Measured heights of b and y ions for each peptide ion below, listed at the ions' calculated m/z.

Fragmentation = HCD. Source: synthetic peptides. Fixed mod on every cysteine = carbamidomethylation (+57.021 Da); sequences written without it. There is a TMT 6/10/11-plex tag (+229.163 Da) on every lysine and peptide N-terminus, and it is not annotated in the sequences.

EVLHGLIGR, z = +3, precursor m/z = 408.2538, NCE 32
175.119 | 7.0% y1
232.140 | 5.0% y2
326.698 | 18.0% y6++
345.224 | 12.0% y3
354.716 | 12.0% b4++
359.213 | 27.0% b1
383.226 | 14.0% b5++
439.768 | 2.0% b6++
458.281 | 71.0% b2
515.330 | 100.0% y5
571.365 | 84.0% b3
652.389 | 16.0% y6
765.473 | 3.0% y7

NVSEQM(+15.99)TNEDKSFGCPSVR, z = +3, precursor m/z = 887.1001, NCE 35
175.119 | 52.9% y1
274.187 | 5.7% y2
344.213 | 64.3% b1
361.219 | 2.9% y3
443.282 | 40.0% b2
458.272 | 35.7% y4
530.314 | 22.9% b3
618.303 | 8.6% y5
633.845 | 100.0% y9++
659.356 | 44.3% b4
675.324 | 21.4% y6
691.358 | 18.6% y10++
755.880 | 7.1% y11++
787.415 | 38.6% b5
812.901 | 32.9% y12++
822.393 | 18.6% y7
863.425 | 14.3% y13++
909.425 | 27.1% y8
919.454 | 4.3% b12++
1101.514 | 2.9% b15++
1266.683 | 14.3% y9
1381.710 | 8.6% y10
1624.795 | 5.7% y12
1725.843 | 5.7% y13

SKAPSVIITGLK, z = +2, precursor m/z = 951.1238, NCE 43
317.202 | 27.0% b1
376.276 | 97.0% y1
489.360 | 27.0% y2
514.829 | 43.0% b6++
546.381 | 42.0% y3
571.371 | 34.0% b7++
647.429 | 54.0% y4
674.460 | 100.0% b2
745.497 | 60.0% b3
760.513 | 19.0% y5
842.550 | 8.0% b4
873.597 | 11.0% y6
929.582 | 33.0% b5
1028.651 | 34.0% b6
1141.734 | 24.0% b7
1156.750 | 13.0% y9
1227.787 | 4.0% y10
1254.819 | 11.0% b8

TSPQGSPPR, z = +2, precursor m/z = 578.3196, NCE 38
175.119 | 33.7% y1
331.218 | 45.0% b1
369.224 | 56.2% y3
418.250 | 63.8% b2
513.278 | 16.2% y5
643.361 | 26.2% b4
700.383 | 32.5% b5
738.389 | 71.2% y7
787.415 | 100.0% b6
825.421 | 46.2% y8

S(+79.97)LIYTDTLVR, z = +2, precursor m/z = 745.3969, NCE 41
175.119 | 100.0% y1
274.187 | 12.0% y2
387.271 | 11.0% y3
397.169 | 16.0% b1
488.319 | 85.0% y4
603.346 | 7.0% y5
623.337 | 11.0% b3
704.394 | 8.0% y6
786.400 | 3.0% b4
867.457 | 12.0% y7
980.541 | 8.0% y8
1093.625 | 3.0% y9

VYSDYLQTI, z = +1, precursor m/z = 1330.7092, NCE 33
132.102 | 1.0% y1
329.239 | 30.0% b1
492.302 | 22.0% b2
579.334 | 11.0% b3
694.361 | 100.0% b4
857.424 | 59.0% b5
970.508 | 40.0% b6
1098.567 | 31.0% b7
1199.615 | 7.0% b8

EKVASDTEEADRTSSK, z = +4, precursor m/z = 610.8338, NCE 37
358.739 | 22.0% b2++
359.213 | 11.0% b1
376.276 | 15.0% y1
404.248 | 95.0% y5++
408.273 | 27.0% b3++
443.792 | 31.0% b4++
461.761 | 4.0% y6++
463.308 | 28.0% y2
487.308 | 14.0% b5++
497.280 | 47.0% y7++
544.821 | 100.0% b6++
550.340 | 39.0% y3
561.801 | 35.0% y8++
595.345 | 25.0% b7++
597.316 | 14.0% b12+++
626.323 | 7.0% y9++
630.998 | 2.0% b13+++
651.387 | 51.0% y4
659.866 | 53.0% b8++
676.846 | 59.0% y10++
689.020 | 3.0% b15+++
694.707 | 10.0% y15+++
724.388 | 49.0% b9++
734.360 | 7.0% y11++
759.906 | 12.0% b10++
777.876 | 20.0% y12++
813.394 | 18.0% y13++
815.539 | 2.0% b3
817.420 | 36.0% b11++
862.929 | 8.0% y14++
1088.635 | 2.0% b6

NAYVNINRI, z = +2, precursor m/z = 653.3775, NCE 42
132.102 | 2.0% y1
288.203 | 9.0% y2
344.213 | 58.0% b1
402.246 | 13.0% y3
415.250 | 69.0% b2
515.330 | 6.0% y4
578.314 | 100.0% b3
587.830 | 7.0% b8++
629.373 | 10.0% y5
677.382 | 55.0% b4
728.441 | 8.0% y6
791.425 | 74.0% b5
891.505 | 10.0% y7
904.509 | 9.0% b6
962.542 | 10.0% y8
1018.552 | 9.0% b7